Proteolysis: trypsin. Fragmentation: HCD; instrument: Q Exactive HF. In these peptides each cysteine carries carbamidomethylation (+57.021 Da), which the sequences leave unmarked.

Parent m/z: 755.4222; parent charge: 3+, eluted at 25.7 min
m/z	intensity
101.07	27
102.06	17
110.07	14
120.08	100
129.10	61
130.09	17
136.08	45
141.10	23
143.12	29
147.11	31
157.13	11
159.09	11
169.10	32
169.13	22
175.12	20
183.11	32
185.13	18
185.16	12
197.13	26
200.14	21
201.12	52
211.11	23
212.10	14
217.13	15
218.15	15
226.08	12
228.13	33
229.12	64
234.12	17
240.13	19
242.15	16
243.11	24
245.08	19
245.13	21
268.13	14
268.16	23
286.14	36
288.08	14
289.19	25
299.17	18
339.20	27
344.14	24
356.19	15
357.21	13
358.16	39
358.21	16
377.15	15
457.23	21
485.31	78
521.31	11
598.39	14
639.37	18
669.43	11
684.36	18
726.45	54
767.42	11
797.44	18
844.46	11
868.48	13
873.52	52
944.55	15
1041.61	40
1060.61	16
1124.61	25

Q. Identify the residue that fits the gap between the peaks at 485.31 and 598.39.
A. The match is leucine or isoleucine (L/I): gap 113.08, residue mass 113.08.

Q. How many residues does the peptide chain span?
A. Number of residues: 22.

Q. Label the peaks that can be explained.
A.
147.11,y1
218.15,y2
289.19,y3
485.31,y5
598.39,y6
669.43,y7
726.45,y8
873.52,y9
944.55,y10
1041.61,y11
521.31,y11++
229.12,b2
358.16,b3
457.23,b4
684.36,b6
797.44,b7
868.48,b8
129.10,y1-H2O
130.09,y1-NH3
200.14,y2-H2O
211.11,b2-H2O
201.12,a2
141.10,internal PA-CO
157.13,internal IA-CO
169.10,internal PA
169.13,internal PV-CO
185.13,internal IA
197.13,internal PV
212.10,internal NP
228.13,internal LN
242.15,internal LQ
243.11,internal QN
245.08,internal DE
268.16,internal PVA
299.17,internal NIA
339.20,internal GALP
344.14,internal DEV
356.19,internal LQN
101.07,imm. Q
102.06,imm. E
120.08,imm. F

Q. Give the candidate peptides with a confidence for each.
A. IDEVLNIALQNPAFGALPVAAK
P(correct): 0.99

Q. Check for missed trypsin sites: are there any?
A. It has none.

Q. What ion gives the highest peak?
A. The annotation at m/z 120.08 is imm. F, which stands for the immonium ion of phenylalanine.

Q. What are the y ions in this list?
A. y1, y2, y3, y5, y6, y7, y8, y9, y10 and y11.

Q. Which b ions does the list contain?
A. b2, b3, b4, b6, b7 and b8.